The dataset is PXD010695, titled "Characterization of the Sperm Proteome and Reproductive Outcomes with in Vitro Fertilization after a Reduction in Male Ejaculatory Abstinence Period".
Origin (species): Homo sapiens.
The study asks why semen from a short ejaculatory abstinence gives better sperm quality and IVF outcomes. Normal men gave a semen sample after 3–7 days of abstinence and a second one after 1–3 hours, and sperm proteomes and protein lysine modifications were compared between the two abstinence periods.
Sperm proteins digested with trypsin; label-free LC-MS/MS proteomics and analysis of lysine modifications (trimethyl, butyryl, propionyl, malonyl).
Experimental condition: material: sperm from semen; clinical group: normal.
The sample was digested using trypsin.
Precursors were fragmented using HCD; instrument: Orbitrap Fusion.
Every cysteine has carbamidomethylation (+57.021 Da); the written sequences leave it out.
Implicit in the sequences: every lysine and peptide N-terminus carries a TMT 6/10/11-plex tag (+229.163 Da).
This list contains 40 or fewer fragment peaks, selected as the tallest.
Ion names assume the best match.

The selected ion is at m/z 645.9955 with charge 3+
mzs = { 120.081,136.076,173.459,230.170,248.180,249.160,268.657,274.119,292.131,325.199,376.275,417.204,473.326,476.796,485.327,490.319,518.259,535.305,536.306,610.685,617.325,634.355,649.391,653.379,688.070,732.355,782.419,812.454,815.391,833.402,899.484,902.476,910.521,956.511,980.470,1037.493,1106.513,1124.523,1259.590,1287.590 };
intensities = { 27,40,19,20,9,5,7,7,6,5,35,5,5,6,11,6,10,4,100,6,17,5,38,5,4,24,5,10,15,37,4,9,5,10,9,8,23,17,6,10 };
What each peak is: 376.275 y1, 536.306 y2, 268.657 y2(2+), 649.391 y3, 325.199 y3(2+), 812.454 y4, 899.484 y5, 956.511 y6, 518.259 b2, 617.325 b3, 732.355 b4, 833.402 b5, 980.470 b6, 1037.493 b7, 1124.523 b8, 1287.590 b9, 815.391 b5-H2O, 1106.513 b8-H2O, 1259.590 a9, 274.119 internal-FGS-H2O, 292.131 internal-FGS, 120.081 imm(F), 136.076 imm(Y), 230.170 whole tag
Proposed peptide: QCVN(deam)TFGSYICK, 0.99
Chemical formula: C79[13C]8H136N18[15N]2O25S2
Precursor mass error: +0.6 ppm
Matched intensity: 82%
Source protein: Nephronectin (NPNT, Q6UXI9)
Residues: 185-196
Order taken from the database: Q1-C2